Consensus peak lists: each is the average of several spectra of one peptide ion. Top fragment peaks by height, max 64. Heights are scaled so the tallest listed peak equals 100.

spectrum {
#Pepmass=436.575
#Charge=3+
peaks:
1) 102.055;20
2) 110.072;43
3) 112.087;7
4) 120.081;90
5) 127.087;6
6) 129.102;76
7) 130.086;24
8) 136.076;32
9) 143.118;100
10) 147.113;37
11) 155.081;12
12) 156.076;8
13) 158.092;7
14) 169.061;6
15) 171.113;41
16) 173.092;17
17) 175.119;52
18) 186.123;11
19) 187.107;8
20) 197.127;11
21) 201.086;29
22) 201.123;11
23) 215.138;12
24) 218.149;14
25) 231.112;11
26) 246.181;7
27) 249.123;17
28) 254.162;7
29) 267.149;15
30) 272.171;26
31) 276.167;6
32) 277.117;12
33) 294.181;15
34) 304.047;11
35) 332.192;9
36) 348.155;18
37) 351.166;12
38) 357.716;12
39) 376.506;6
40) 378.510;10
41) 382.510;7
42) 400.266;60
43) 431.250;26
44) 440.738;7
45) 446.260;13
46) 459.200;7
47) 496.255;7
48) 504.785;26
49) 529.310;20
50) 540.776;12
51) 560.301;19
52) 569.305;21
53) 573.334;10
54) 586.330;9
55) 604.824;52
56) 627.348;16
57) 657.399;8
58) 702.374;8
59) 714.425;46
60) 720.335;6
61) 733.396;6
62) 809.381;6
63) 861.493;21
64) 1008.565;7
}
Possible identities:
1) VAEFFGKEPRK (very strong, 99%)
PTMs: none
Formula: C61H94N16O16
Residues whose order the peaks leave open: P9-R10
Matched peaks:
- imm. E, 102.055
- imm. R-NH3, 112.087
- imm. F, 120.081
- y1-H2O+, 129.102
- y1-NH3+, 130.086
- a2+, 143.118
- y1+, 147.113
- b2+, 171.113
- int AE-CO, 173.092
- int GK, 186.123
- int AE, 201.086
- int EF-CO, 249.123
- int PR, 254.162
- int EF, 277.117
- int AEF, 348.155
- y6++, 357.716
- y3+, 400.266
- y7++, 431.250
- y8++, 504.785
- y4+, 529.310
- y9-H2O++, 560.301
- y9++, 569.305
- y10++, 604.824
- y5+, 657.399
- y6+, 714.425
- y7+, 861.493
- y8+, 1008.565

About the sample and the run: Sample species: Escherichia coli. Method used for fragmentation: HCD.